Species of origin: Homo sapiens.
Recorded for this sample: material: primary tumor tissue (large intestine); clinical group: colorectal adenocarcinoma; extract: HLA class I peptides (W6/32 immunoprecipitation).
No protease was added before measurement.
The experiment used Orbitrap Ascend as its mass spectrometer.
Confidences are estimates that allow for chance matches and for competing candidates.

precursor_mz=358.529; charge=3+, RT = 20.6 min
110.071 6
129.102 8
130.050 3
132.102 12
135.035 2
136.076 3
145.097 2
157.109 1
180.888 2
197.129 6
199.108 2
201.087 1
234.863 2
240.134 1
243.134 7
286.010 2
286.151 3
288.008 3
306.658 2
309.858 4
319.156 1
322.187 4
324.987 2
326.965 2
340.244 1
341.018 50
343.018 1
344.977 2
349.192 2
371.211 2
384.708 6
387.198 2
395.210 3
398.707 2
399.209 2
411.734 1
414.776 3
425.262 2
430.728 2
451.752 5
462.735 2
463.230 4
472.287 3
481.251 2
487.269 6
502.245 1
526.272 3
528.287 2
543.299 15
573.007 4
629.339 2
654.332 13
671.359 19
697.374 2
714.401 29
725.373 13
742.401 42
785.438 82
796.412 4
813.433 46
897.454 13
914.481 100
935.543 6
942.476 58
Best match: RETRQAAEL (high)
Intensity explained: 71%
Protein's organism: Homo sapiens
Observed mass: 1072.565 Da
Fragment ions:
110.071 6 none
129.102 8 none
130.050 3 none
132.102 12 y1
135.035 2 none
136.076 3 none
145.097 2 none
157.109 1 none
180.888 2 none
197.129 6 none
199.108 2 none
201.087 1 none
234.863 2 none
240.134 1 none
243.134 7 y2-H2O
286.010 2 none
286.151 3 b2
288.008 3 none
306.658 2 none
309.858 4 none
319.156 1 none
322.187 4 none
324.987 2 none
326.965 2 none
340.244 1 none
341.018 50 none
343.018 1 none
344.977 2 none
349.192 2 none
371.211 2 none
384.708 6 none
387.198 2 b3
395.210 3 none
398.707 2 b7-NH3^2
399.209 2 none
411.734 1 none
414.776 3 none
425.262 2 none
430.728 2 none
451.752 5 none
462.735 2 b8-H2O^2
463.230 4 b8-NH3^2
472.287 3 none
481.251 2 none
487.269 6 none
502.245 1 none
526.272 3 b4-NH3
528.287 2 none
543.299 15 b4
573.007 4 none
629.339 2 none
654.332 13 b5-NH3
671.359 19 b5
697.374 2 none
714.401 29 a6
725.373 13 b6-NH3
742.401 42 b6
785.438 82 a7
796.412 4 b7-NH3
813.433 46 b7
897.454 13 none
914.481 100 a8
935.543 6 none
942.476 58 b8